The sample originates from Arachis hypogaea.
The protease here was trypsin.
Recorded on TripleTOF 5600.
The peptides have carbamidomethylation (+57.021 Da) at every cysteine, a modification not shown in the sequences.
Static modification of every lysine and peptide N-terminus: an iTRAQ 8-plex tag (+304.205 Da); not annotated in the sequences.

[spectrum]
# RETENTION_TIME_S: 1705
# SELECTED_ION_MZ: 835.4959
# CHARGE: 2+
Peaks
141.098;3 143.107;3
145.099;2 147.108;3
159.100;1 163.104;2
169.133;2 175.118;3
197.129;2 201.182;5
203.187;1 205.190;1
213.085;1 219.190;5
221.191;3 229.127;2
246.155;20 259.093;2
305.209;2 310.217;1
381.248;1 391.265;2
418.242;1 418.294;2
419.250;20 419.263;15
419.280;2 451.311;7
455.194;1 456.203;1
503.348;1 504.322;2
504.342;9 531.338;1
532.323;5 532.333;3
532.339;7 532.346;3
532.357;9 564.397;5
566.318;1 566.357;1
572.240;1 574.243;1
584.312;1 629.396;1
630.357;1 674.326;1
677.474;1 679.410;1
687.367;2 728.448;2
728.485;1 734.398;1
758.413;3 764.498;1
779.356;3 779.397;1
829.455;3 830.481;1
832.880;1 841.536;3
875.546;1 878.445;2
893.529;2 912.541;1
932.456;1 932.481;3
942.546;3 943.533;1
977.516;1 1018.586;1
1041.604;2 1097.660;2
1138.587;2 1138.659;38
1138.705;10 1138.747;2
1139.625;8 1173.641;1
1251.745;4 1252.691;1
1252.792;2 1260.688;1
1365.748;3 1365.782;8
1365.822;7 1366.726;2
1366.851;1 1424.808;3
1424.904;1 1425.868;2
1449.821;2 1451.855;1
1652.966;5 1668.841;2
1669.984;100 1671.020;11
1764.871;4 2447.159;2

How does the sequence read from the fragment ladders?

Precursor m/z 835.4959, charge 2+, neutral mass 1668.977 Da.

Start at 19.018 (water plus a proton) and follow the y series from the C-terminus:
y1 175.118: +156.100 = R
y2 246.155: +71.037 = A
y ion 630.357: +384.202 = a stretch that the mass alone does not identify
y ion 687.367: +57.010 = G
y ion 758.413: +71.046 = A
y ion 829.455: +71.042 = A
y ion 942.546: +113.091 = L/I
y ion 1041.604: +99.058 = V
y ion 1138.659: +97.055 = P
y ion 1251.745: +113.086 = L/I
The gap from the last y ion to the whole peptide (MH+) is 418.24, which corresponds to N with the terminal +304.21

Beginning at a proton (1.007), read the b ions from the N-terminus:
b1 419.250: +418.243 = N with the terminal +304.21
b2 532.339: +113.089 = L/I
b3 629.396: +97.057 = P
b4 728.448: +99.052 = V
b5 841.536: +113.088 = L/I
b ion 1097.660: +256.124 = a gap consistent with Q + Q

Given the precursor mass, the b ion at 1097.660 and the y ion at 630.357 break bonds that are 57.03 apart: G
Given the precursor mass, the b ion at 1097.660 and the y ion at 246.155 break bonds that are 327.18 apart: a stretch that the mass alone does not identify

Result: NLPVLAAGG[327.18]AR, incomplete where a mass is shown. Read L as L or I.

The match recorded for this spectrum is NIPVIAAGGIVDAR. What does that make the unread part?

327.18: IVD, 327.179 by calculation
Total: 1668.983 Da calculated, 1668.977 Da from the precursor.

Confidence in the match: very strong
Labelled peaks:
y1: 175.118
y2-NH3: 229.127
y2: 246.155
int PVIA: 381.248
a1: 391.265
b1: 419.250
a2: 504.342
b2: 532.339
b3: 629.396
y6: 630.357
y7: 687.367
b4: 728.448
y8: 758.413
y9: 829.455
b5: 841.536
y10: 942.546
y11: 1041.604
b9: 1097.660
y12: 1138.659
y13: 1251.745
prec: 1669.984